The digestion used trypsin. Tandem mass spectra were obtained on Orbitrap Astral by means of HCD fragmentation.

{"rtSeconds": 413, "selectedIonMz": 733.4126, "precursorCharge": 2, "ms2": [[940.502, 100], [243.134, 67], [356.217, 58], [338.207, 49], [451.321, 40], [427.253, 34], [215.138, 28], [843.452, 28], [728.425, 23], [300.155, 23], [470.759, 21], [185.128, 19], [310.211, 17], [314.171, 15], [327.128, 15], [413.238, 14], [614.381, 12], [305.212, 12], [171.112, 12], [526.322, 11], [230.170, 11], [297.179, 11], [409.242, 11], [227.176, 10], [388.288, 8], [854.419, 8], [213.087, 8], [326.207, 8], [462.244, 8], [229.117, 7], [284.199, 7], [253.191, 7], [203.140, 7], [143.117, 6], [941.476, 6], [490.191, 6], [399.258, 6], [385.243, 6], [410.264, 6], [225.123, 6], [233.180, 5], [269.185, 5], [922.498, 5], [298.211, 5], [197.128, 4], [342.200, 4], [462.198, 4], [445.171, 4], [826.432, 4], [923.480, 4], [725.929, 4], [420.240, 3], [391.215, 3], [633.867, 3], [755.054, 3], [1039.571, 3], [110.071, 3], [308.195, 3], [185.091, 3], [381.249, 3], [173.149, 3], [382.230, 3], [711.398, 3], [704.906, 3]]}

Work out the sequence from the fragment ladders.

Precursor m/z = 733.4126, charge = 2+, neutral mass = 1464.811 Da.

y ions: C-terminus first, starting mass water plus a proton (19.018):
y1 451.321: +432.303 = K(+304.21)
y2 614.381: +163.060 = Y
y3 728.425: +114.044 = N
y4 843.452: +115.027 = D
y5 940.502: +97.050 = P
y6 1039.571: +99.069 = V
Final y -> MH+: 426.25 = an unresolved gap

b ladder, read from the N-terminal end, beginning with a proton (1.007):
b2 243.134: +242.127 = a gap that fits E + L/I (order open)
b3 356.217: +113.083 = L/I
b4 427.253: +71.036 = A
b5 526.322: +99.069 = V

So far the sequence reads [242.127]LAVPDNYK[+304.2071], with masses in place of the unread parts. Any L could be I.

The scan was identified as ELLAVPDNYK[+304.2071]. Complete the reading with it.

Gap 242.127 -> EL (242.127)
Whole peptide: calculated 1464.815 Da, measured 1464.811.

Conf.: confident
Peaks accounted for: 143.117: int AV-CO; 171.112: int AV; 185.091: int PD-CO; 185.128: int LA; 197.128: int VP; 213.087: int PD; 215.138: a2; 225.123: b2-H2O; 227.176: int LL; 243.134: b2; 298.211: int LLA; 305.212: intact tag; 327.128: int PDN; 338.207: b3-H2O; 356.217: b3; 381.249: int LAVP; 399.258: a4; 409.242: b4-H2O; 427.253: b4; 451.321: y1; 462.244: y5-NH3 2+; 470.759: y5 2+; 490.191: int PDNY; 526.322: b5; 614.381: y2; 711.398: y3-NH3; 728.425: y3; 826.432: y4-NH3; 843.452: y4; 922.498: y5-H2O; 923.480: y5-NH3; 940.502: y5; 1039.571: y6